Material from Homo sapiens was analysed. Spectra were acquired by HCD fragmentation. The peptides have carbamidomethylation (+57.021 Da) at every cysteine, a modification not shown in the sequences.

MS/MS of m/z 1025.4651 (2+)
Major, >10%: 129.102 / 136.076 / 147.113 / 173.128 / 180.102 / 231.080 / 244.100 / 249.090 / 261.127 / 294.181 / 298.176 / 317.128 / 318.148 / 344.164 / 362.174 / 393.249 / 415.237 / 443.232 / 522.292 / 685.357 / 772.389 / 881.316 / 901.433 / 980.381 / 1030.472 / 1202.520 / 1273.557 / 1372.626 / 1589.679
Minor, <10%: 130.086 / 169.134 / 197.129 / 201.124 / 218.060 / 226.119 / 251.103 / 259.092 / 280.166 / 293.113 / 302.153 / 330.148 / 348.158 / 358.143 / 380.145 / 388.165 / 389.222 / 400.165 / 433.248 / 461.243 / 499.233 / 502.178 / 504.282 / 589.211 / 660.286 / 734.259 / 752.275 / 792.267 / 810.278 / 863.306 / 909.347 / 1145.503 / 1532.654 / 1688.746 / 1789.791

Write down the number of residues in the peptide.
Its length is 18 residues.

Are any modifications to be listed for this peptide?
Yes, oxidation on M2.

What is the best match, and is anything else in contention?
  IM(ox)TVGCVAGDEESYEVFK, 99%

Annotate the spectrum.
147.113 -> y1; 294.181 -> y2; 393.249 -> y3; 522.292 -> y4; 685.357 -> y5; 772.389 -> y6; 901.433 -> y7; 1030.472 -> y8; 1145.503 -> y9; 1202.520 -> y10; 1273.557 -> y11; 1372.626 -> y12; 1532.654 -> y13; 1589.679 -> y14; 1688.746 -> y15; 1789.791 -> y16; 261.127 -> b2; 362.174 -> b3; 461.243 -> b4; 129.102 -> y1-18; 130.086 -> y1-17; 504.282 -> y4-18; 197.129 -> b2-64; 298.176 -> b3-64; 344.164 -> b3-18; 443.232 -> b4-18; 660.286 -> b6-18; 433.248 -> a4; 173.128 -> internal TV-28; 201.124 -> internal TV; 218.060 -> internal GC; 231.080 -> internal M(ox)T-18; 249.090 -> internal M(ox)T; 251.103 -> internal SY; 259.092 -> internal EE; 293.113 -> internal YE; 317.128 -> internal VGC; 330.148 -> internal M(ox)TV-18; 348.158 -> internal M(ox)TV; 380.145 -> internal ESY; 388.165 -> internal GCVA; 136.076 -> immonium Y